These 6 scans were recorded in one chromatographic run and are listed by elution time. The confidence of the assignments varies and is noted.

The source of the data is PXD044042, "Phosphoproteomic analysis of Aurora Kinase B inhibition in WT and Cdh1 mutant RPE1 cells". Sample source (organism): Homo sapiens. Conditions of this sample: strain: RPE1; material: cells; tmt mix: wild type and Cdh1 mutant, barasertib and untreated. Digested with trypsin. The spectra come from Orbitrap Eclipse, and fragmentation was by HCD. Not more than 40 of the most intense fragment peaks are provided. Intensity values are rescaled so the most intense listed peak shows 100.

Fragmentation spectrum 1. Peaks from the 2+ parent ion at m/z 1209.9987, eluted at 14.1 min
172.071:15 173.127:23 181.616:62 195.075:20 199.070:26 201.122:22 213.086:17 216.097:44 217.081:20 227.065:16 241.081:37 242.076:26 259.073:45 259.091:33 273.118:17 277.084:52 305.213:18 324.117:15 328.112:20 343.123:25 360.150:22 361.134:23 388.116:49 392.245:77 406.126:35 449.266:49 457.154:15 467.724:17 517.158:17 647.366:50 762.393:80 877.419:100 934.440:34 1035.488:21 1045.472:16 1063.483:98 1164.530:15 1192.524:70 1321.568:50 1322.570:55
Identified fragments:
b1: 392.245
b2: 449.266
b4: 647.366
b5: 762.393
b6: 877.419
b7: 934.440
b8: 1063.483
b9: 1192.524
b10: 1321.568
y4-H2O: 360.150
y4-NH3: 361.134
b8-H2O: 1045.472
a8: 1035.488
a9: 1164.530
int NG: 172.071
int TV-CO: 173.127
int TD-H2O: 199.070
int TV: 201.122
int TN: 216.097
int TD: 217.081
int EE-H2O: 241.081
int EM[Oxidation]-H2O: 259.073
int EE: 259.091
int TNG: 273.118
int EM[Oxidation]: 277.084
int EEM[Oxidation]-H2O: 388.116
int EEM[Oxidation]: 406.126
intact tag: 305.213
b10 isotope: 1322.570
Peptide candidates:
1. [TMTpro]-SGPTDDGEEEM[Oxidation]EEDTVTNGS [90%]
PTMs: a TMTpro tag on the N-terminus and oxidation on M11; Protein match: U2 small nuclear ribonucleoprotein A' (SNRPA1, P09661); Species: Homo sapiens; Residues the ladder does not order: P3-T4, M11-S20

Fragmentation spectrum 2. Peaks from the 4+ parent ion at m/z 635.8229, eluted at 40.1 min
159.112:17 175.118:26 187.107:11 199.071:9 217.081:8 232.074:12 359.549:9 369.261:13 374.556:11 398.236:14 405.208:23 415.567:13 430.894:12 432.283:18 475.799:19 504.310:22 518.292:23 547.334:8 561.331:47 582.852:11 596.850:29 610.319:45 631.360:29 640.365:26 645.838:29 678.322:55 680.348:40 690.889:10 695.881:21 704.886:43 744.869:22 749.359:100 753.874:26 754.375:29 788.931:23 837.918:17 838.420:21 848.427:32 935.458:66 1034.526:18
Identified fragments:
y1: 175.118
y3: 405.208
y4: 518.292
y5: 678.322
y6: 749.359
y7: 848.427
y8: 935.458
y9: 1034.526
b1++: 369.261
b6++: 610.319
b7++: 645.838
b9++: 753.874
b3-H3PO4++: 432.283
b4-H3PO4++: 475.799
b5-H3PO4++: 504.310
b6-H3PO4++: 561.331
b7-H3PO4++: 596.850
b8-H3PO4++: 640.365
b8-H2O++: 680.348
b9-H3PO4++: 704.886
b9-H2O++: 744.869
b11-H2O++: 837.918
int VS-CO: 159.112
int VS: 187.107
int SE-H2O: 199.071
int SE: 217.081
int AC[Carbamidomethyl]: 232.074
b9++ isotope: 754.375
b11-H2O++ isotope: 838.420
Peptide candidates:
1. [TMTpro]-K[TMTpro]GS[Phospho]SGNASEVSVAC[Carbamidomethyl]LTER [85%]
2. [TMTpro]-K[TMTpro]GSS[Phospho]GNASEVSVAC[Carbamidomethyl]LTER [15%]
Positional isomers that this scan does not fully resolve.
PTMs: a TMTpro tag on the N-terminus, a TMTpro tag on K1, phosphorylation on S3 and carbamidomethylation on C14; Protein match: Cytospin-A (SPECC1L, Q69YQ0); Species: Homo sapiens; Residues the ladder does not order: G2-N6, S8-E9, T16-E17

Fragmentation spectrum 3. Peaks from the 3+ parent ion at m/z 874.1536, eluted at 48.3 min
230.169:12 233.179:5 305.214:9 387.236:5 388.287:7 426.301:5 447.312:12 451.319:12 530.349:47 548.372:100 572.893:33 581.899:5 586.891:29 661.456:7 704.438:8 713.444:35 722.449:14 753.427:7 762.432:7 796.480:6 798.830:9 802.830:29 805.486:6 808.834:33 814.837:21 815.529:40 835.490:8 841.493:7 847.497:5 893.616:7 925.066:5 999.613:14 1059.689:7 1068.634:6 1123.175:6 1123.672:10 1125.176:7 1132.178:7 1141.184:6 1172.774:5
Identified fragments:
y1: 451.319
y2: 548.372
y3: 661.456
y5: 815.529
y7: 999.613
b2: 893.616
b2++: 447.312
y8-H3PO4: 1068.634
b4-H3PO4: 1059.689
b4-H3PO4++: 530.349
b5-H3PO4: 1172.774
b5-H3PO4++: 586.891
b8-H3PO4++: 762.432
p-H3PO4+++: 841.493
intact tag: 305.214
Peptide candidates:
1. [TMTpro]-K[TMTpro]RPS[Phospho]LPSS[Phospho]PSPGLPK[TMTpro] [90%]
2. [TMTpro]-K[TMTpro]RPS[Phospho]LPS[Phospho]SPSPGLPK[TMTpro] [5%]
Positional isomers that this scan does not fully resolve.
PTMs: a TMTpro tag on the N-terminus, a TMTpro tag on K1, phosphorylation on S4, phosphorylation on S8 and a TMTpro tag on K15; Protein match: Transforming growth factor beta-1-induced transcript 1 protein (TGFB1I1, O43294); Species: Homo sapiens; Residues the ladder does not order: K1-R2, P3-S8, P9-S10, P11-G12

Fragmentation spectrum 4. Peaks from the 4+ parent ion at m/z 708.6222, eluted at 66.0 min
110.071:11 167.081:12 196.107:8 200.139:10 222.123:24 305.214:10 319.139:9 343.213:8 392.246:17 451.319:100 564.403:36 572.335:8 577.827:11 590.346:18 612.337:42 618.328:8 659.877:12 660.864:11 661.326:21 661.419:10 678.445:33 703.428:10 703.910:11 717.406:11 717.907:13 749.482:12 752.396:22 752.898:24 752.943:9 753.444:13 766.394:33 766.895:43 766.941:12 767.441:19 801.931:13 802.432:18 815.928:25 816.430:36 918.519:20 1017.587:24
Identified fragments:
y1: 451.319
y2: 564.403
y3: 678.445
y4: 749.482
b1: 392.246
b3: 590.346
b4: 703.428
b6: 918.519
b7: 1017.587
b8++: 577.827
b9++: 661.326
b11++: 766.394
b12++: 815.928
y3-NH3: 661.419
b3-H2O: 572.335
b9-H3PO4++: 612.337
b10-H3PO4++: 660.864
b11-H3PO4++: 717.406
b12-H3PO4++: 766.941
Imm-H: 110.071
intact tag: 305.214
b11-H3PO4++ isotope: 717.907
b11++ isotope: 766.895
b12-H3PO4++ isotope: 767.441
b12++ isotope: 816.430
Peptide candidates:
1. [TMTpro]-SPTLSQVHS[Phospho]PLVTS[Phospho]PSANLK[TMTpro] [80%]
2. [TMTpro]-SPTLSQVHS[Phospho]PLVTSPS[Phospho]ANLK[TMTpro] [15%]
Positional isomers that this scan does not fully resolve.
Protein match: B-cell CLL/lymphoma 9-like protein (BCL9L, Q86UU0); Species: Homo sapiens

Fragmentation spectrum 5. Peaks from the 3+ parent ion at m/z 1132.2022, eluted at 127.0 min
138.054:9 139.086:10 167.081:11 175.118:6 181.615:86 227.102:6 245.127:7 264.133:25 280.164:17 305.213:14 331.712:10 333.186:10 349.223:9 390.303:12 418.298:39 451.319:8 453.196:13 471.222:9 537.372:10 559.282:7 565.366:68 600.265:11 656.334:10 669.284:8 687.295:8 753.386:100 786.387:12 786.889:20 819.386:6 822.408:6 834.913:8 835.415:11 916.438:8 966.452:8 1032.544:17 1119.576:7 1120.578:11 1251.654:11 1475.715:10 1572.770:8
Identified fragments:
y1: 175.118
y3: 333.186
y5: 559.282
y6: 656.334
y7: 753.386
b1: 418.298
b2: 565.366
b8: 1251.654
y8-H3PO4: 822.408
y10-H3PO4: 1032.544
y11-H3PO4: 1119.576
y15-H3PO4++: 786.387
y16-H3PO4++: 834.913
a1: 390.303
a2: 537.372
int PE: 227.102
int FP: 245.127
int PPEE: 453.196
int PPFE: 471.222
int PPFEE: 600.265
int PPFEES: 687.295
intact tag: 305.213
y15-H3PO4++ isotope: 786.889
y16-H3PO4++ isotope: 835.415
Peptide candidates:
1. [TMTpro]-LFPPFEESPLS[Phospho]PPPEESPLS[Phospho]PPPEASR [90%]
2. [TMTpro]-LFPPFEES[Phospho]PLSPPPEESPLS[Phospho]PPPEASR [5%]
Positional isomers that this scan does not fully resolve.
PTMs: a TMTpro tag on the N-terminus, phosphorylation on S11 and phosphorylation on S20; Protein match: Histone-lysine N-methyltransferase 2D (KMT2D, O14686); Species: Homo sapiens; Residues the ladder does not order: P3-S8, P9-S20, P23-E24, A25-S26

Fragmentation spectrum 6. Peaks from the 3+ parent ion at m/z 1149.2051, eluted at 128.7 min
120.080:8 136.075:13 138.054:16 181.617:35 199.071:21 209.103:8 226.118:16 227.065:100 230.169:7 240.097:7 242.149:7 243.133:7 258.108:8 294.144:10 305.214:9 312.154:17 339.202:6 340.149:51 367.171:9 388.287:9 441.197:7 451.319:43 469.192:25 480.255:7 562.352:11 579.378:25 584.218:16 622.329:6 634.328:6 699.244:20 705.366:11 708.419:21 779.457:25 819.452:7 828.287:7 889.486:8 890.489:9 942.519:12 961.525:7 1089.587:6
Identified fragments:
y1: 451.319
y2: 579.378
y3: 708.419
y4: 779.457
y5: 942.519
y6: 1089.587
y2-NH3: 562.352
b2-H3PO4: 227.065
b3-H3PO4: 340.149
b4-H3PO4: 469.192
b5-H3PO4: 584.218
b6-H3PO4: 699.244
b7-H3PO4: 828.287
int AH: 209.103
int PQ: 226.118
int QE-H2O: 240.097
int QL: 242.149
int LE: 243.133
int QE: 258.108
int PQL: 339.202
int SAHA: 367.171
int PQLSAH: 634.328
Imm-F: 120.080
Imm-Y: 136.075
intact tag: 305.214
Peptide candidates:
1. [Acetyl]-S[Phospho]DLEDDETPQLSAHALAALQEFYAEQK[TMTpro] [90%]
PTMs: acetylation on the N-terminus, phosphorylation on S1 and a TMTpro tag on K27; Protein match: EEF1A lysine methyltransferase 1 (EEF1AKMT1, Q8WVE0); Species: Homo sapiens; Residues the ladder does not order: S1-E21